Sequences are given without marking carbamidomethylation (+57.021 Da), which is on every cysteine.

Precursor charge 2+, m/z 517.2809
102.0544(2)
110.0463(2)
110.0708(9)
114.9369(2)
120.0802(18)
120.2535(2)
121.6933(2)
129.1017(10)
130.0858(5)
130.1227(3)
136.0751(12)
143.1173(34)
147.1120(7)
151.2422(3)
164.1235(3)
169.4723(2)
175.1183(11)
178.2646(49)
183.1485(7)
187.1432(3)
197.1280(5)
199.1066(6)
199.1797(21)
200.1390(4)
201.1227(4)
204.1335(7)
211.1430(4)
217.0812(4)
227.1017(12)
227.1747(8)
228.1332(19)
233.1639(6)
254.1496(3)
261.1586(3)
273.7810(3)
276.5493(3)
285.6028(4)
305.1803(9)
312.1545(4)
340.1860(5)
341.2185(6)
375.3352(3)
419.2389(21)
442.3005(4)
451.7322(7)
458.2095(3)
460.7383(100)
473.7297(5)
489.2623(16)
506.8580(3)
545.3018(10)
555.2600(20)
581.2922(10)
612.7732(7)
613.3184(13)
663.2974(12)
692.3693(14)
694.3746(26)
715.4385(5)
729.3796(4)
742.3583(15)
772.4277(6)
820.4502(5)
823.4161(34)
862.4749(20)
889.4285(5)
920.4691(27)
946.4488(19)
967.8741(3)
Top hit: LPELFETGK - confident
Modifications: none; Theoretical neutral mass: 1032.5492 Da; Mass error: -1.9 ppm; Backbone bonds with an ion: 7 of 8; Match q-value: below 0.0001; Observed mass: 1032.547 Da
Peak identities:
102.0544 → imm E
120.0802 → imm F
129.1017 → y1-H2O
130.0858 → y1-NH3
147.1120 → y1
183.1485 → a2
204.1335 → y2
211.1430 → b2
305.1803 → y3
340.1860 → b3
451.7322 → y8-H2O(2+)
460.7383 → y8(2+)
581.2922 → y5
694.3746 → y6
729.3796 → b6
823.4161 → y7
920.4691 → y8
Another precursor seems to contribute: ILTDYGFEGHPFR, charge 3, m/z 517.92; its peaks: y1 175.1183, b2 227.1747, y3 419.2389, y5 613.3184, y6 742.3583, y7 889.4285, y8 946.4488

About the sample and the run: Conditions of this sample: organism: Papio (baboon). The digest was prepared with trypsin. The instrument was Orbitrap Fusion Lumos, and the fragmentation method was HCD.